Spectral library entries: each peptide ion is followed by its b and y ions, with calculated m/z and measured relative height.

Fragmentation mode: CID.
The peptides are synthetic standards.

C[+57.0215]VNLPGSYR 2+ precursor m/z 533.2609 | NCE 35
175.119 2 y(1)
260.106 16 b(2)
290.148 1 y(5)++
338.182 3 y(2)
374.149 23 b(3)
425.214 2 y(3)
453.246 2 y(8)++
482.236 3 y(4)
487.233 50 b(4)
579.289 100 y(5)
584.286 2 b(5)
641.308 1 b(6)
692.373 13 y(6)
728.340 2 b(7)
806.416 57 y(7)
891.403 1 b(8)
905.484 1 y(8)

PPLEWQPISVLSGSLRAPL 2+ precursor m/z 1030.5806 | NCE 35
300.192 1 y(3)
308.197 1 b(3)
437.239 14 b(4)
456.293 2 y(4)
457.277 1 y(9)++
550.327 1 y(11)++
569.377 2 y(5)
623.319 7 b(5)
655.396 2 y(13)++
656.409 3 y(6)
713.430 6 y(7)
719.425 1 y(14)++
751.377 26 b(6)
800.462 14 y(8)
812.464 3 y(15)++
848.430 3 b(7)
876.986 1 y(16)++
880.988 25 b(16)++
913.547 20 y(9)
916.507 25 b(17)++
933.528 5 y(17)++
961.514 7 b(8)
965.033 8 b(18)++
982.054 7 y(18)++
1012.615 35 y(10)
1048.546 2 b(9)
1099.647 14 y(11)
1147.615 4 b(10)
1212.731 4 y(12)
1260.699 5 b(11)
1309.784 100 y(13)
1347.731 2 b(12)
1404.752 2 b(13)
1437.842 15 y(14)
1491.784 1 b(14)
1604.868 1 b(15)
1623.922 14 y(15)
1752.964 4 y(16)
1760.969 1 b(16)
1832.006 1 b(17)
1866.048 2 y(17)
1963.101 1 y(18)

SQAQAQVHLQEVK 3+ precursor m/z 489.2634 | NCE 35
147.113 2 y(1)
188.116 2 y(3)++
216.098 100 b(2)
246.181 34 y(2)
252.145 3 y(4)++
287.135 21 b(3)
308.687 1 y(5)++
375.224 4 y(3)
377.216 7 y(6)++
415.194 6 b(4)
425.712 2 b(8)++
426.751 7 y(7)++
482.254 6 b(9)++
490.780 1 y(8)++
503.282 5 y(4)
526.298 81 y(9)++
546.283 3 b(10)++
590.328 56 y(10)++
610.805 27 b(11)++
614.289 2 b(6)
616.366 7 y(5)
625.846 5 y(11)++
660.339 4 b(12)++
689.875 3 y(12)++
713.358 2 b(7)
753.425 8 y(6)
850.417 1 b(8)
852.494 4 y(7)
963.501 1 b(9)
980.552 2 y(8)
1051.589 3 y(9)
1091.559 1 b(10)
1220.602 1 b(11)

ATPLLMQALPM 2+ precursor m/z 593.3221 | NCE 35
247.111 21 y(2)
360.195 5 y(3)
383.229 1 b(4)
431.232 1 y(4)
496.313 20 b(5)
559.291 69 y(5)
627.353 100 b(6)
690.331 9 y(6)
755.412 4 b(7)
826.449 6 b(8)
939.533 30 b(9)
1013.552 1 y(9)

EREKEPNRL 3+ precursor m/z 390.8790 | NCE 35
132.102 1 y(1)
143.579 1 b(2)++
208.100 1 b(3)++
250.153 22 y(4)++
272.148 2 b(4)++
286.151 1 b(2)
288.203 2 y(2)
314.674 2 y(5)++
336.669 22 b(5)++
378.722 1 y(6)++
385.196 100 b(6)++
402.246 4 y(3)
415.194 3 b(3)
442.217 1 b(7)++
443.243 1 y(7)++
499.299 45 y(4)
520.268 2 b(8)++
521.294 1 y(8)++
543.289 10 b(4)
628.341 2 y(5)
672.331 4 b(5)
756.436 1 y(6)
883.427 1 b(7)
885.479 1 y(7)